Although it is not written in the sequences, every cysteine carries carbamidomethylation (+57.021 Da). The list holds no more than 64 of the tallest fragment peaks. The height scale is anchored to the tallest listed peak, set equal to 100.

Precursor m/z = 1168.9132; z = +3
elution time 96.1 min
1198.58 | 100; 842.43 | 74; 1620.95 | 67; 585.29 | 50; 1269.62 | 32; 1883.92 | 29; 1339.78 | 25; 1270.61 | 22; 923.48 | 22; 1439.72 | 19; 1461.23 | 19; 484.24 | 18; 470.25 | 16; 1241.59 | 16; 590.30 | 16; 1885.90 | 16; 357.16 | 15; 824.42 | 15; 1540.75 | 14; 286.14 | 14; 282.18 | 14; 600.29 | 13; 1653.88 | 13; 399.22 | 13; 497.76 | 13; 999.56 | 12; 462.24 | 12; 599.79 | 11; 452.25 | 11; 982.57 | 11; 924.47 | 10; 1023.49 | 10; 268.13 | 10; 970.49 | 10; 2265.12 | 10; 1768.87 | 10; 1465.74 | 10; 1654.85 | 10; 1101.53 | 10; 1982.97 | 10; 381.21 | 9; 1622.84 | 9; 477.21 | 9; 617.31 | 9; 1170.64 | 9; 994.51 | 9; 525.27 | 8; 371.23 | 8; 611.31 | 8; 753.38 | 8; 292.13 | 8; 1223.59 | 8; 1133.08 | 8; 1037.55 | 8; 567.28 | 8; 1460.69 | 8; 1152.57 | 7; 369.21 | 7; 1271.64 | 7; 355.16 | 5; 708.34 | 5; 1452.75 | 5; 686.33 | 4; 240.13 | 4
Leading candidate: TPSLADPAAVASCPLAVN[Deamidated]DLTGLAPMQPGAFGTHR
Reliability: 0.95
Formula: C152H242N42O49S2
Theoretical neutral mass: 3503.7177 Da
Error: +0.0 ppm
Matched intensity: 63%
Cleavages seen: 21 of 34
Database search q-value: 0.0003
Taxon: Myxococcus xanthus
Neutral mass: 3503.718 Da
Order taken from the database: T1-S3, P7-A8, S12-C13, P14-A16, G22-L23, P28-A30, F31-R35
Marked peaks:
240.13	internal PAA
268.13	b3-18
282.18	internal PLA
286.14	b3
355.16	internal ADPA
357.16	internal PMQ
369.21	internal PSLA
371.23	a4
381.21	b4-18
399.22	b4
452.25	b5-18
470.25	b5
567.28	b6-18
585.29	b6
599.79	y11^2
600.29	y5-17
611.31	internal PLAVN[Deamidated]D
617.31	y5
753.38	b8
824.42	b9
842.43	y8
923.48	b10
970.49	y9
994.51	b11
1101.53	y10
1198.58	y11
1223.59	b13-18
1241.59	b13
1269.62	y12
1439.72	y14
1540.75	y15
1653.88	y16
1768.87	y17
1883.92	y18
1982.97	y19

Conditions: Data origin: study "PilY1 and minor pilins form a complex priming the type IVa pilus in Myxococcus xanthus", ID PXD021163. The sample was prepared from Myxococcus xanthus DK 1622. Conditions of this sample: strain: DK1622 derivative. enzyme=trypsin. The spectra were recorded on Q Exactive.